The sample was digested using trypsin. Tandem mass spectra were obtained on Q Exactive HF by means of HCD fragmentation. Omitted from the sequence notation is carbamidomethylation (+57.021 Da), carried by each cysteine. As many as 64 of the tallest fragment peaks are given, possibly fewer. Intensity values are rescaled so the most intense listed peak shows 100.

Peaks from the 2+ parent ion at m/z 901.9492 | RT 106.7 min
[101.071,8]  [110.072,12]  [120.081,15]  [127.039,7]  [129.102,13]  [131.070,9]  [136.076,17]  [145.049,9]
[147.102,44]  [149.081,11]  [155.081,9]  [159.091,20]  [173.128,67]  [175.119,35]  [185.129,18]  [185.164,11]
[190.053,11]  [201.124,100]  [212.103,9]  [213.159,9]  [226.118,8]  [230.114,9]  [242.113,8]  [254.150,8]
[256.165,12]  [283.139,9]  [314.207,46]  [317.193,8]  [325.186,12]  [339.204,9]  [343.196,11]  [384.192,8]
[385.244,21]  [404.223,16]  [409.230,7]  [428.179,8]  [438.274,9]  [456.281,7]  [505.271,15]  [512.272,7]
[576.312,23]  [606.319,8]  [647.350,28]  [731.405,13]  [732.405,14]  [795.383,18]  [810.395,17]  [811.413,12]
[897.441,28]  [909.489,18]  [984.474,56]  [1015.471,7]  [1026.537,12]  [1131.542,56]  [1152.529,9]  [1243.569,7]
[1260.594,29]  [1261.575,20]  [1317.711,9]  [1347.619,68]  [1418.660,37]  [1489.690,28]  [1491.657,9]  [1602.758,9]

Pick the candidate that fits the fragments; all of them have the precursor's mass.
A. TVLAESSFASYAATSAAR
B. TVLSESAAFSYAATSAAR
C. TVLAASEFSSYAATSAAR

Candidate C, TVLAASEFSSYAATSAAR.

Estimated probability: 99%
What each peak is: 120.081 immonium F; 136.076 immonium Y; 173.128 a(2)+; 175.119 y(1)+; 185.129 internal LA; 185.164 internal VL-CO; 201.124 b(2)+; 212.103 internal AAS-H2O; 213.159 internal VL; 230.114 internal AAS; 256.165 internal LAA; 314.207 b(3)+; 317.193 y(3)+; 343.196 internal LAAS; 385.244 b(4)+; 404.223 y(4)+; 438.274 b(5)-H2O+; 456.281 b(5)+; 505.271 y(5)+; 576.312 y(6)+; 647.350 y(7)+; 897.441 y(9)+; 984.474 y(10)+; 1131.542 y(11)+; 1243.569 y(12)-NH3+; 1260.594 y(12)+; 1347.619 y(13)+; 1418.660 y(14)+; 1489.690 y(15)+